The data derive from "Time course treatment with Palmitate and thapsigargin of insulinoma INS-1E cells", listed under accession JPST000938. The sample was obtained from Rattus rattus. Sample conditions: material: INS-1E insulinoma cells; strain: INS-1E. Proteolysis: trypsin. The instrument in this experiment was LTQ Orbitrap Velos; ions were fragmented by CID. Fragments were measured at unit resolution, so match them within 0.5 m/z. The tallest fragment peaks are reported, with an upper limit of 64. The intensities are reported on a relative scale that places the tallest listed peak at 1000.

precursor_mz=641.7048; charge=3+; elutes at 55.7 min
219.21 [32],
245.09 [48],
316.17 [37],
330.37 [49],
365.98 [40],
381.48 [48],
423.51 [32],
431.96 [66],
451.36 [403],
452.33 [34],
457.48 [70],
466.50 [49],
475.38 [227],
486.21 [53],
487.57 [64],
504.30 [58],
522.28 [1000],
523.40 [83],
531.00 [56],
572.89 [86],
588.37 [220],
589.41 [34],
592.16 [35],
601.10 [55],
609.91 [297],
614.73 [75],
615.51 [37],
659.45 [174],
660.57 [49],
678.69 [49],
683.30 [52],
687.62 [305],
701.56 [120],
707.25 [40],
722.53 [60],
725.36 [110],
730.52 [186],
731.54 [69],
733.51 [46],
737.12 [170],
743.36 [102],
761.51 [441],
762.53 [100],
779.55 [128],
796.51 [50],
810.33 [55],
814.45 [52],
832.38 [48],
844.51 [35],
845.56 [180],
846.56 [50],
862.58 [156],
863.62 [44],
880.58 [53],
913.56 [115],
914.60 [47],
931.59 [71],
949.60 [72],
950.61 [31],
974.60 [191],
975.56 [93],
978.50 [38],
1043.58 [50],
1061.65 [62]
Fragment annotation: -
Peptide: unidentified
Measured neutral mass: 1922.093 Da